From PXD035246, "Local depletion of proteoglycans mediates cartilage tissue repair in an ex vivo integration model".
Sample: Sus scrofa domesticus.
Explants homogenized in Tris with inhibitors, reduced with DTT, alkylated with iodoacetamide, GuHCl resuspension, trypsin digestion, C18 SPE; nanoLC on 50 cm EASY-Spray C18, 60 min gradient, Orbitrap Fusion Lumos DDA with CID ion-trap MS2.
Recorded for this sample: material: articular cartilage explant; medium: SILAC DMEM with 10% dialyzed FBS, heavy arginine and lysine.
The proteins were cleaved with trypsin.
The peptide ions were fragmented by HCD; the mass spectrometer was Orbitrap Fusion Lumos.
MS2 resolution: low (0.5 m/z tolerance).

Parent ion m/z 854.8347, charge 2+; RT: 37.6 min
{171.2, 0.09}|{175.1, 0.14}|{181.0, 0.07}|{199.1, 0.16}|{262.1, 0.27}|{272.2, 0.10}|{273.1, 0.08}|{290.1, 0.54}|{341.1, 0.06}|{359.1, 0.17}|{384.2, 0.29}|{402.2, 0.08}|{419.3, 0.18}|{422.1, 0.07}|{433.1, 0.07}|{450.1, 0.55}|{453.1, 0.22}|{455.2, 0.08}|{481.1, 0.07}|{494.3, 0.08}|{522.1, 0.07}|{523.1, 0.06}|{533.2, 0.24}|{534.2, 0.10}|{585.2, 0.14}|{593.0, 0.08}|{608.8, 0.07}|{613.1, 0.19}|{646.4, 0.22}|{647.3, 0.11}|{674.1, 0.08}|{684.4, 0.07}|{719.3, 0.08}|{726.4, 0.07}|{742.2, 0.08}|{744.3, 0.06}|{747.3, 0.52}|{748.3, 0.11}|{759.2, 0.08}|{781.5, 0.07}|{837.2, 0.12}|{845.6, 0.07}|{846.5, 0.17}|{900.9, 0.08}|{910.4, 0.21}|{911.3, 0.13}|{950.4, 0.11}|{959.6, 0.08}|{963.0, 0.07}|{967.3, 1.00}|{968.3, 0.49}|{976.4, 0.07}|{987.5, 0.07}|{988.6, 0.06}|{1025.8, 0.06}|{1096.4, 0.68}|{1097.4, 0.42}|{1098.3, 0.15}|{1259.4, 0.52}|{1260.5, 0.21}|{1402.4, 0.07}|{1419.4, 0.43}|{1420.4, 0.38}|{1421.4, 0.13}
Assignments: y1 175.1, y2 290.1, y3 419.3, y4 533.2, y5 646.4, y6 747.3, y7 910.4, y8 967.3, y9 1096.4, y10 1259.4, b3 450.1, b4 613.1, b5 742.2, y3-NH3 402.2, y8-NH3 950.4, a2 262.1, a3 422.1, a4 585.2, b2-H2O or y2-H2O 272.2, y11 or b11 1419.4, y4 isotope 534.2, y5 isotope 647.3, y6 isotope 748.3, y7 isotope 911.3, y8 isotope 968.3, y9 isotope 1097.4, y10 isotope 1260.5
ID: C[Carbamidomethyl]EC[Carbamidomethyl]YEGYTLNEDR (99%)
Theoretical neutral mass: 1707.6505 Da | Mass error: +2.6 ppm | Explained intensity: 67% | Bond coverage: 10 of 12